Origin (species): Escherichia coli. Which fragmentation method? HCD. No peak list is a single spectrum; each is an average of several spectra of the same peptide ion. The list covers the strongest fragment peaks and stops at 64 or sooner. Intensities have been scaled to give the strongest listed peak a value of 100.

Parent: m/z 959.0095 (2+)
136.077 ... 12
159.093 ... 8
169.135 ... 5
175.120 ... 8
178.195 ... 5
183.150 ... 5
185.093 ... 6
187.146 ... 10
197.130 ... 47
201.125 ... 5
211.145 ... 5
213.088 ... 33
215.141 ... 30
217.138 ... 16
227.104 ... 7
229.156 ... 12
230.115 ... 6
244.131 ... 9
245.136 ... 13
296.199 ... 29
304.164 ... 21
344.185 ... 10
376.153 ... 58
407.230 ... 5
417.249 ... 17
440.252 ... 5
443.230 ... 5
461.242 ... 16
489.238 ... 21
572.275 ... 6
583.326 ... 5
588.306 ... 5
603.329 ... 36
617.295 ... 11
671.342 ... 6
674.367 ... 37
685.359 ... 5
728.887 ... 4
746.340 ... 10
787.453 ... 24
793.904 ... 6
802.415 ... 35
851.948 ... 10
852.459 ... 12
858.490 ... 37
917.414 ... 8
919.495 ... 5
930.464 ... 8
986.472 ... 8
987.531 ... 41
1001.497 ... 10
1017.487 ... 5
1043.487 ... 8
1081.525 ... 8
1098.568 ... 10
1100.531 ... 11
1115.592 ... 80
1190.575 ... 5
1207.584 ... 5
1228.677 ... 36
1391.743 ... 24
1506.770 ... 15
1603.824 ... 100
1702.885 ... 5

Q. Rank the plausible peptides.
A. LTVPDYIQEALAWIRE
Reliability: very high, 99%

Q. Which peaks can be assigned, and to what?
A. 304.164 (y2), 417.249 (y3), 603.329 (y4), 674.367 (y5), 787.453 (y6), 858.490 (y7), 987.531 (y8), 1115.592 (y9), 1228.677 (y10), 1391.743 (y11), 1506.770 (y12), 1603.824 (y13), 1702.885 (y14), 851.948 (y14++), 215.141 (b2), 1098.568 (y9-NH3), 793.904 (y13-NH3++), 197.130 (b2-H2O), 296.199 (b3-H2O), 671.342 (b6-H2O), 187.146 (a2), 185.093 (PD-CO internal), 201.125 (TV internal), 213.088 (PD internal), 376.153 (PDY internal), 489.238 (PDYI internal), 617.295 (PDYIQ internal), 746.340 (PDYIQE internal), 136.077 (immonium Y), 159.093 (immonium W), 852.459 (y14++ isotope)

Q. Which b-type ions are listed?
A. b2.

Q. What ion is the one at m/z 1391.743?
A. It is y11 at m/z 1391.743: the last 11 residues (YIQEALAWIRE), charge 1+.

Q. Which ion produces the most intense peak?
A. At m/z 1603.824 the ion is y13, which denotes the last 13 residues (PDYIQEALAWIRE), charge 1+.